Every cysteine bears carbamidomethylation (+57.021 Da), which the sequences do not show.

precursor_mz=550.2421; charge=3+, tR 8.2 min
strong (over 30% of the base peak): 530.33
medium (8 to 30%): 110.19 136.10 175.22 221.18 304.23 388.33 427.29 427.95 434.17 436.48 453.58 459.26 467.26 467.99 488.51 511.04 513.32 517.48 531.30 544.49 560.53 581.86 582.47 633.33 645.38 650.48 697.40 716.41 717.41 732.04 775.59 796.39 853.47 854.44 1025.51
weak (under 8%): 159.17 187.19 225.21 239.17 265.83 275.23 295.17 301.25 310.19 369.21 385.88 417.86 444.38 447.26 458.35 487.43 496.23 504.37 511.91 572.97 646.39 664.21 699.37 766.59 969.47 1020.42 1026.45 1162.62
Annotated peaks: y1 (175.22) | y2 (304.23) | y4 (530.33) | y4^2 (265.83) | y5 (645.38) | y6 (716.41) | y7 (853.47) | y7^2 (427.29) | y9 (1025.51) | y10 (1162.62) | y10^2 (581.86) | y10^3 (388.33) | y11^2 (650.48) | y11^3 (434.17) | y12^2 (732.04) | y12^3 (488.51) | y13^2 (775.59) | y13^3 (517.48) | b2 (187.19) | b4 (487.43) | b7 (796.39) | b8^2 (467.26) | b10^2 (560.53) | y6-NH3 (699.37) | y9-H2O^2 (504.37) | y10-H2O^2 (572.97) | y13-H2O^2 (766.59) | b8-H2O^2 (458.35) | a2 (159.17) | a4 (459.26) | y9^2 or y4-NH3 (513.32) | prec-H2O^3 (544.49) | immonium H (110.19) | immonium Y (136.10) | y4 13C (531.30) | y5 13C (646.39) | y6 13C (717.41) | y7 13C (854.44) | y9 13C (1026.45)
Possible peptides:
1. VSYHHGN[Deamidated]HADPEER 0.95
PTMs: deamidation on N7
Monoisotopic mass: 1647.7026 Da
Explained intensity: 72%
Bond coverage: 11 of 13
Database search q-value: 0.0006
Protein: Peroxisomal sarcosine oxidase (PIPOX, Q9P0Z9)
Species: Homo sapiens
Measured neutral mass: 1647.704 Da
Order not shown by the fragments: G6-N7, P11-E12

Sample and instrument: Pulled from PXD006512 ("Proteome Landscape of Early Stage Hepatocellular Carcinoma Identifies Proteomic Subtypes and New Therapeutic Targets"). Material from Homo sapiens was analysed. The proteins underwent trypsin digestion. Recorded with HCD fragmentation (instrument: Orbitrap Fusion). Fragment m/z values are accurate only to about 0.5.